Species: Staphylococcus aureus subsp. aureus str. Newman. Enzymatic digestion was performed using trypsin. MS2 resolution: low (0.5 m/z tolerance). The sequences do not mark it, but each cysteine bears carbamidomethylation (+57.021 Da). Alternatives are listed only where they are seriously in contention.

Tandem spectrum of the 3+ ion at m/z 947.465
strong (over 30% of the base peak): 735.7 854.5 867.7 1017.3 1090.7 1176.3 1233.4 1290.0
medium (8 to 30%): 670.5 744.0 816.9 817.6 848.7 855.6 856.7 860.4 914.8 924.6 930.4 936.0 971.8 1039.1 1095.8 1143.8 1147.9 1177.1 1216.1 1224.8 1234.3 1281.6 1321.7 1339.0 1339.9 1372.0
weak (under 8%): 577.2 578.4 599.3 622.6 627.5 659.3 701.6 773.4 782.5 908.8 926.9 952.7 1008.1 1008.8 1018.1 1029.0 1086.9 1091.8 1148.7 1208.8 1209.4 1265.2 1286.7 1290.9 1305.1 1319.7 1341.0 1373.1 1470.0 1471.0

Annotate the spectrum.
578.4 = y5, 735.7 = y13++, 782.5 = y7, 816.9 = y14++, 860.4 = y23+++, 867.7 = y15++, 952.7 = y17++, 1017.3 = y18++, 1090.7 = y19++, 1147.9 = y20++, 1176.3 = y21++, 1208.8 = b11, 1233.4 = y22++, 1290.0 = y23++, 1339.0 = b24-H2O++ or b24-NH3++

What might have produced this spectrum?
VYLNGNFEGITYPESFKVFGSEQSK [99%]

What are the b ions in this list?
b11.